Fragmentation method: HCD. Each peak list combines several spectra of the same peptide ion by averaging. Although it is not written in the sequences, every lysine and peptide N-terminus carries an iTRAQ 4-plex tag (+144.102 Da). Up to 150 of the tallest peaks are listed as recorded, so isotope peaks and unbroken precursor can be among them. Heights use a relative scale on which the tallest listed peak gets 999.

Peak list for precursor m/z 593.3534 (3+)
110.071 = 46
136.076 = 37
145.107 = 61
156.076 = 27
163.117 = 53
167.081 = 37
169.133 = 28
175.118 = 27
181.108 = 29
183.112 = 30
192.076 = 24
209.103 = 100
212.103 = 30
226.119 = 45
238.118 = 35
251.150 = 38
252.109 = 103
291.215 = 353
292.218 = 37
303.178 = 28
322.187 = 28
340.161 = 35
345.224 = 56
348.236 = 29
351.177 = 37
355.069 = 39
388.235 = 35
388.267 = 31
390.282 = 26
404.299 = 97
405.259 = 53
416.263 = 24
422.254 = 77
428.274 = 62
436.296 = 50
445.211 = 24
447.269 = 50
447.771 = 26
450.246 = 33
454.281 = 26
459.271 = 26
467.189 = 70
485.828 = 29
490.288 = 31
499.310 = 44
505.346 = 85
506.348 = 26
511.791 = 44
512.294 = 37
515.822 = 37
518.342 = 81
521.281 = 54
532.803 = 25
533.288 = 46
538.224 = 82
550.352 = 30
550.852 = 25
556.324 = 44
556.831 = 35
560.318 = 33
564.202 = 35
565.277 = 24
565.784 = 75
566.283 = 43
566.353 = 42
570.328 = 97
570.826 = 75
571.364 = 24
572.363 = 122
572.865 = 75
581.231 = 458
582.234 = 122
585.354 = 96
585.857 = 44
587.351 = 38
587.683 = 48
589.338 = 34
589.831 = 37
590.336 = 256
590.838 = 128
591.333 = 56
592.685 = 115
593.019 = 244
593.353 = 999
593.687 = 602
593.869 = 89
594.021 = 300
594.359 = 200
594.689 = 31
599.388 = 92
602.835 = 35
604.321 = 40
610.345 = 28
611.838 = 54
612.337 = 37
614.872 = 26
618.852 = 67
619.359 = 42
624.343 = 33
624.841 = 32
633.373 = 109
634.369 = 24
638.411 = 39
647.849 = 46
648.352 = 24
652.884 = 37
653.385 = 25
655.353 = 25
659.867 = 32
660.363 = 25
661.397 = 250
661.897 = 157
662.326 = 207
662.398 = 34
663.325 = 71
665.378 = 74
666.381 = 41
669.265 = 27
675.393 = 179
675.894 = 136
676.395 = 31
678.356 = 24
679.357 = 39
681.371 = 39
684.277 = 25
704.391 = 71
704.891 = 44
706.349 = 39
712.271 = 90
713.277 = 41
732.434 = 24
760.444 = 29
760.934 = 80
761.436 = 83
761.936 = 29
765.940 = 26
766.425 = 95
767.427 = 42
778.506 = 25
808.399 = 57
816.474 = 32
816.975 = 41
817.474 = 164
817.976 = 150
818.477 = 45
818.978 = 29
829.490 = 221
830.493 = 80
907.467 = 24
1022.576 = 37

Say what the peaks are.
intact tag (145.11), y1 (291.22), y1 iso1 (292.22), y2 (422.25), b5++ (436.30), b6++ (485.83), y3-NH3 (533.29), b7++ (550.35), b7++ iso1 (550.85), precursor-H2O+++ (587.35), precursor-NH3+++ (587.68), y7++ (590.34), y7++ iso1 (590.84), y7++ iso2 (591.33), precursor+++ (593.35), precursor+++ iso1 (593.69), precursor+++ iso2 (594.02), precursor+++ iso3 (594.36), b4 (599.39), b8++ (614.87), y8++ (647.85), y8++ iso1 (648.35), y4-NH3 (662.33), y4-NH3 iso1 (663.33), y4 (679.36), y9++ (704.39), y9++ iso1 (704.89), y10++ (760.93), y10++ iso1 (761.44), y10++ iso2 (761.94), y5 (808.40), y6 (907.47)

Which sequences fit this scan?
LLLDKVEEQMK
Confidence: firm

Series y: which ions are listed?
y1, y2, y4, y5, y6, y7, y8, y9 and y10.